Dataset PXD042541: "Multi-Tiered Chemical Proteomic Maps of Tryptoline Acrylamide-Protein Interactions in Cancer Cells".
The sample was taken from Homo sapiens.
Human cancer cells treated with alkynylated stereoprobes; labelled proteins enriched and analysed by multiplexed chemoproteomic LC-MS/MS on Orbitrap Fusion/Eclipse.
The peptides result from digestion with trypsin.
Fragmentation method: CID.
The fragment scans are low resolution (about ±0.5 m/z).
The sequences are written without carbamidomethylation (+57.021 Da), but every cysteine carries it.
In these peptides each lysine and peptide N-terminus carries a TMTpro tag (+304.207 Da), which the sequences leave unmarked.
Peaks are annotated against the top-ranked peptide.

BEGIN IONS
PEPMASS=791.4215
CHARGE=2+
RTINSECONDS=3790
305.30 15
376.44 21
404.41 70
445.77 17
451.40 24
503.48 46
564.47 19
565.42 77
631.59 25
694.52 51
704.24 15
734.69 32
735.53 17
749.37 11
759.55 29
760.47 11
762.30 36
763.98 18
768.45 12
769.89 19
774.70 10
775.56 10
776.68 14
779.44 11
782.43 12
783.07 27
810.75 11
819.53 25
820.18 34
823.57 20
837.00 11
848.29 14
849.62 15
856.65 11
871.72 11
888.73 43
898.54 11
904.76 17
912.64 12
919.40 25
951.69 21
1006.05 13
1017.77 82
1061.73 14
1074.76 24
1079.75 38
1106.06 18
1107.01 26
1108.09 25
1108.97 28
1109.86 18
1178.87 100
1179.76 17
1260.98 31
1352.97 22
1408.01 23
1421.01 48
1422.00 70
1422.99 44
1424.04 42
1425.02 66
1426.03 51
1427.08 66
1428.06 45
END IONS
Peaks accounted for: 565.42 y4, 694.52 y5 +E, 823.57 y6 +E, 951.69 y7 +Q, 1079.75 y8 +Q, 1178.87 y9 +V, 404.41 b1 +V, 503.48 b2 +V, 631.59 b3 +Q, 759.55 b4 +Q, 888.73 b5 +E, 1017.77 b6 +E, 1074.76 b7 +G, 1260.98 b8 +W, 1408.01 b9 +F, 305.30 y2-17, 1061.73 y8-18, 871.72 b5-17, 376.44 a1, 782.43 prec-18^2, 760.47 b4+i, 1179.76 y9+i
Peptide candidates:
- VVQQEEGWFR 99%
Modifications: only the fixed ones
Formula: C66[13C]7H109N17[15N]2O20
Precursor mass error: +0.8 ppm
Cleavages seen: 9 of 9
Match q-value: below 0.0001
Measured neutral mass: 1580.828 Da